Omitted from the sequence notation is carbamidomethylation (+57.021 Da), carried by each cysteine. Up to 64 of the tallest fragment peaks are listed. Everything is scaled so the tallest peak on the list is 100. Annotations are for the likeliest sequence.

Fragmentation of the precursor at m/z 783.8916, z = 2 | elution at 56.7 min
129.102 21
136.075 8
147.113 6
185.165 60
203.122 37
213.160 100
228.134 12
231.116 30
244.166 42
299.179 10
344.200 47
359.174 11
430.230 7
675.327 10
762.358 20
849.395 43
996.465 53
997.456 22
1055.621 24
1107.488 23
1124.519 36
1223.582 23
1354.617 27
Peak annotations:
129.102 → y1-H2O
147.113 → y1
185.165 → a2
203.122 → int VM-CO
213.160 → b2
228.134 → int VQ
231.116 → int VM
244.166 → y2
344.200 → b3
359.174 → int MVQ
430.230 → y4
675.327 → y7
762.358 → y8
849.395 → y9
996.465 → y10
1107.488 → y11-NH3
1124.519 → y11
1223.582 → y12
1354.617 → y13
Likeliest peptide: IVMVQFSSGSTGEPK [99%]
Modified residues: none
Monoisotopic mass: 1565.7759 Da
Share of listed intensity explained: 90%
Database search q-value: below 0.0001

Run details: Material from Streptococcus mutans serotype C was analysed. Sample details: material: cytoplasmic membrane; medium: Terleckyj defined medium; genotype: srtA deletion. Peptides were produced with trypsin as the protease. These spectra were measured on Q Exactive HF.